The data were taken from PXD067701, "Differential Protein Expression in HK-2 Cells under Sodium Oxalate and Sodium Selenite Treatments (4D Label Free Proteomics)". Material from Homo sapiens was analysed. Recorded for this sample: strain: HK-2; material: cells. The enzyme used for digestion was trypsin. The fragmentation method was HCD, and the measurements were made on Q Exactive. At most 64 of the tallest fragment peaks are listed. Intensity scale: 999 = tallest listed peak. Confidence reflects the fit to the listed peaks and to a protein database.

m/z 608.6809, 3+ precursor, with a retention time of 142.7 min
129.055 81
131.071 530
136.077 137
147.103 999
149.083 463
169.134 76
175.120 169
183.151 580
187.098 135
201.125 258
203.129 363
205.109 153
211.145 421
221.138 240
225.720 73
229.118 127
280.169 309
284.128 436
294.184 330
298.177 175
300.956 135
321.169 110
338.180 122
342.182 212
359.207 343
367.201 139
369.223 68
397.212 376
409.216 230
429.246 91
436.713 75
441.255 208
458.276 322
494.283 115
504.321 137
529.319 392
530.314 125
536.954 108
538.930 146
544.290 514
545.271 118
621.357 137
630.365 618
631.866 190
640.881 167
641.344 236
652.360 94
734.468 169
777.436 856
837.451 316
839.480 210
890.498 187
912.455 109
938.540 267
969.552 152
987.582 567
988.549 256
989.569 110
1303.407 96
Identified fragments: y1 (175.120), b3 (284.128), internal-PPV (294.184), y3-NH3 (342.182), y3 (359.207), b4 (397.212), y4-NH3 (441.255), y4 (458.276), y9++ (494.283), internal-PPVPL (504.321), y5 (529.319), b5 (544.290), y6 (630.365), y12-H2O++ (631.866), y12++ (640.881), b6 (641.344), y7 (777.436), b8 (837.451), y8 (890.498), y9-H2O (969.552), y9 (987.582)
Rank 1: DPALFPPVPLFTAVPSR
Match confidence: 99%
Modified residues: none
Chemical formula: C88H134N20O22
Theoretical neutral mass: 1822.9982 Da
Precursor error: +12.4 ppm
Explained intensity: 46%
Backbone bonds with an ion: 12 of 16
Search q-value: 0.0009
Protein match: Mannosyl-oligosaccharide glucosidase (MOGS, Q13724)
Position in protein: 425-441
Species: Homo sapiens
Observed mass: 1823.021 Da
Specificity: one end was not made by the enzyme